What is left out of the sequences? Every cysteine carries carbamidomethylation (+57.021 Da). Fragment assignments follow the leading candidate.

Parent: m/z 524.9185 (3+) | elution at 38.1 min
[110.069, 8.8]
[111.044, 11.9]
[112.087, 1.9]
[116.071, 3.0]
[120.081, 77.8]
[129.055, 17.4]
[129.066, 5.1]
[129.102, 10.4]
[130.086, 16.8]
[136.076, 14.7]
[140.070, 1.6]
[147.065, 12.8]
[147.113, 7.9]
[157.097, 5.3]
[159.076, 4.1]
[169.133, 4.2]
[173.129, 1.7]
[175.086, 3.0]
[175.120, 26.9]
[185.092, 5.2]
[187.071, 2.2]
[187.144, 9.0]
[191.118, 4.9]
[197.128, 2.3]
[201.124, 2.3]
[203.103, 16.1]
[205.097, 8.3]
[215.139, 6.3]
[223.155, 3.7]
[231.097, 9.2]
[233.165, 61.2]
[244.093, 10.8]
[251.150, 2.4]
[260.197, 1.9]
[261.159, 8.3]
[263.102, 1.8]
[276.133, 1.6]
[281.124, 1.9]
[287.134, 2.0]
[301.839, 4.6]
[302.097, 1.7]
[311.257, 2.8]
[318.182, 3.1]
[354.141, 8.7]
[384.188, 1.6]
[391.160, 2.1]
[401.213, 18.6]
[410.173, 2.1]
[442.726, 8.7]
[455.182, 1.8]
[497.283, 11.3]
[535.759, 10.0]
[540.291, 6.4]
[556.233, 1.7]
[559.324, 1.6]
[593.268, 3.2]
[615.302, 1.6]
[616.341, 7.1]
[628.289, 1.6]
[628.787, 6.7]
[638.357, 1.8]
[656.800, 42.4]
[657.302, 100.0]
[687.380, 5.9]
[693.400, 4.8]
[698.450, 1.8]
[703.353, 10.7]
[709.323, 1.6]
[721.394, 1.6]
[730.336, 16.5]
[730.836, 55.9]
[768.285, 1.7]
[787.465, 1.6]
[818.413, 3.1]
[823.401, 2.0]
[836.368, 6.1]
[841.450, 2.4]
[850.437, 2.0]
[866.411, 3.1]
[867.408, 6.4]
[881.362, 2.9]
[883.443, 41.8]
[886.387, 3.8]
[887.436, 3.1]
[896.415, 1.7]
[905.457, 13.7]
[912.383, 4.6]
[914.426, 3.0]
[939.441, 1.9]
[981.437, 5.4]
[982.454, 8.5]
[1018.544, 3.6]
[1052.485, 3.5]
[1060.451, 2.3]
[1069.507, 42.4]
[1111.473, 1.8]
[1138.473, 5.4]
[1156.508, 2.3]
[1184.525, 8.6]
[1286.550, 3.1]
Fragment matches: 175.12 -> y1+ +R | 401.21 -> y3+ +PE | 883.44 -> y6+ +YYR | 1069.51 -> y8+ +AD | 1184.53 -> y9+ +D | 628.29 -> y10++ +A | 656.80 -> y11++ +G | 730.34 -> y12++ +F | 261.16 -> b2+ +IF | 318.18 -> b3+ +G | 287.13 -> y2-NH3+ | 384.19 -> y3-NH3+ | 540.29 -> y4-NH3+ | 703.35 -> y5-NH3+ | 866.41 -> y6-NH3+ | 981.44 -> y7-NH3+ | 1052.49 -> y8-NH3+ | 233.17 -> a2+ | 129.07 -> internal GA | 159.08 -> internal AD-CO | 187.07 -> internal AD | 205.10 -> internal FG | 244.09 -> internal GAD | 276.13 -> internal FGA | 302.10 -> internal DAD | 391.16 -> internal FGAD | 112.09 -> imm. R-NH3 | 120.08 -> imm. F | 136.08 -> imm. Y
Putative IDs:
* IFGADADYYRPER (confidence 0.99)
PTMs: none | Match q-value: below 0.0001 | Protein match: Cytochrome P450 monooxygenase ABA1 (SMACR_00265, A0A8S9A170) | Taxon: Sordaria macrospora | Observed mass: 1571.734 Da

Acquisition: The origin of the sample is Sordaria macrospora. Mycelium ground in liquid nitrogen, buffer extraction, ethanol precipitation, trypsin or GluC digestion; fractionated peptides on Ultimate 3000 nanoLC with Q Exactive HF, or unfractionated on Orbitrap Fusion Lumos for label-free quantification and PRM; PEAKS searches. Experimental condition: strain: R19027 (wild type); genotype: wild type; genome: PRJNA391581; material: mycelium; time: 7 days; medium: BMM liquid medium; method: trypsin digestion, pH 8. Protein cleavage by trypsin.